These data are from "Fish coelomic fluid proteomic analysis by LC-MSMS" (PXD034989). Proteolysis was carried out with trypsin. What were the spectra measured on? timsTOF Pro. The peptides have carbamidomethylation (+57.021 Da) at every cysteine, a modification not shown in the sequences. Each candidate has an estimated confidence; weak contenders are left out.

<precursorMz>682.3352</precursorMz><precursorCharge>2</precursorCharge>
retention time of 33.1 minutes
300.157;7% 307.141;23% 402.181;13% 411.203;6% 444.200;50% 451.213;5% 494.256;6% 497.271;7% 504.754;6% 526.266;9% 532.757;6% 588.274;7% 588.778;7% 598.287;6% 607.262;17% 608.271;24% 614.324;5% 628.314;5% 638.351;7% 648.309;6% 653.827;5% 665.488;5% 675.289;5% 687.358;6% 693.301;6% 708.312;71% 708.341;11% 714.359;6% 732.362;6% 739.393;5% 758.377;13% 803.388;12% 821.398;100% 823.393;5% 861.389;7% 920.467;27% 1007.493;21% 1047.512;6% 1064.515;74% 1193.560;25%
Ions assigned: {"307.141": "y2", "444.200": "y3", "607.262": "y4", "708.312": "y5", "821.398": "y6", "411.203": "y6^2", "1007.493": "y8", "1064.515": "y9", "532.757": "y9^2", "1193.560": "y10", "653.827": "y11^2", "300.157": "b3", "920.467": "b9", "803.388": "y6-H2O", "588.274": "y10-H2O^2", "588.778": "y10-NH3^2", "638.351": "b7-H2O", "739.393": "b8-H2O"}
Candidates, best first:
1) GLEGSVLTYHCK: 99%
Monoisotopic mass: 1362.6602 Da; Precursor mass error: -3.2 ppm; Matched intensity: 74%; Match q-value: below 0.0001; Precursor neutral mass: 1362.656 Da; Order taken from the database: S5-V6, C11-K12